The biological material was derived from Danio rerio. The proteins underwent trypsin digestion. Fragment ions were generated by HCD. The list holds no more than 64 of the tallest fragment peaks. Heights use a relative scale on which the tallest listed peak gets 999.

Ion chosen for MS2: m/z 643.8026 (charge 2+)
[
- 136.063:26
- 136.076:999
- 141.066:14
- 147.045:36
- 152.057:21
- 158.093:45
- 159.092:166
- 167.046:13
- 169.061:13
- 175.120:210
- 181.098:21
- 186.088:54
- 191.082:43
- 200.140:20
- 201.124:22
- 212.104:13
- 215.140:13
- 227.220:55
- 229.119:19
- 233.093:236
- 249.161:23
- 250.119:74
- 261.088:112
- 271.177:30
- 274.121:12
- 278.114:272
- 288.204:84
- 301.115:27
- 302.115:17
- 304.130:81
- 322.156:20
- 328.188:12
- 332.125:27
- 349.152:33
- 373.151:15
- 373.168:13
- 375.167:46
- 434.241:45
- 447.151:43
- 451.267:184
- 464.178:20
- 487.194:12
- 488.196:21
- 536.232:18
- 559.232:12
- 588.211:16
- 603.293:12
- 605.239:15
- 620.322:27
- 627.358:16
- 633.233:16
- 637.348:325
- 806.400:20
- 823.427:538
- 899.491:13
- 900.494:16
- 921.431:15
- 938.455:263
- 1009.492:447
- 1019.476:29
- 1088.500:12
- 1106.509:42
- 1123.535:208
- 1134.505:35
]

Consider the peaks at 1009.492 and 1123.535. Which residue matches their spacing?
They sit 114.043 apart, and that matches asparagine (N) (residue mass 114.043).

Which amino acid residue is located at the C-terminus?
Arginine (R)

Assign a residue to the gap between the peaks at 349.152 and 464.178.
Spacing 115.026 -> aspartate (D), residue mass 115.027.

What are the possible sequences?
  YNADWWYLR 0.99

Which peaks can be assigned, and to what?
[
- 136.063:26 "n/a"
- 136.076:999 "Y immonium"
- 141.066:14 "n/a"
- 147.045:36 "n/a"
- 152.057:21 "n/a"
- 158.093:45 "y1-NH3"
- 159.092:166 "W immonium"
- 167.046:13 "n/a"
- 169.061:13 "n/a"
- 175.120:210 "y1"
- 181.098:21 "n/a"
- 186.088:54 "internal NA"
- 191.082:43 "n/a"
- 200.140:20 "n/a"
- 201.124:22 "n/a"
- 212.104:13 "n/a"
- 215.140:13 "n/a"
- 227.220:55 "n/a"
- 229.119:19 "n/a"
- 233.093:236 "n/a"
- 249.161:23 "n/a"
- 250.119:74 "a2"
- 261.088:112 "b2-NH3"
- 271.177:30 "y2-NH3"
- 274.121:12 "internal DW-CO"
- 278.114:272 "b2"
- 288.204:84 "y2"
- 301.115:27 "internal NAD"
- 302.115:17 "internal DW"
- 304.130:81 "n/a"
- 322.156:20 "n/a"
- 328.188:12 "n/a"
- 332.125:27 "b3-NH3"
- 349.152:33 "b3"
- 373.151:15 "internal ADW"
- 373.168:13 "internal WW"
- 375.167:46 "n/a"
- 434.241:45 "y3-NH3"
- 447.151:43 "b4-NH3"
- 451.267:184 "y3"
- 464.178:20 "b4"
- 487.194:12 "internal NADW"
- 488.196:21 "internal DWW"
- 536.232:18 "internal WWY"
- 559.232:12 "internal ADWW"
- 588.211:16 "n/a"
- 603.293:12 "n/a"
- 605.239:15 "n/a"
- 620.322:27 "y4-NH3"
- 627.358:16 "n/a"
- 633.233:16 "b5-NH3"
- 637.348:325 "y4"
- 806.400:20 "y5-NH3"
- 823.427:538 "y5"
- 899.491:13 "n/a"
- 900.494:16 "n/a"
- 921.431:15 "y6-NH3"
- 938.455:263 "y6"
- 1009.492:447 "y7"
- 1019.476:29 "n/a"
- 1088.500:12 "n/a"
- 1106.509:42 "y8-NH3"
- 1123.535:208 "y8"
- 1134.505:35 "n/a"
]

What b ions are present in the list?
b2, b3 and b4.

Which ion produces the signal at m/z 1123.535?
mz=1123.535; ion=y8; description=the last 8 residues (NADWWYLR), charge 1+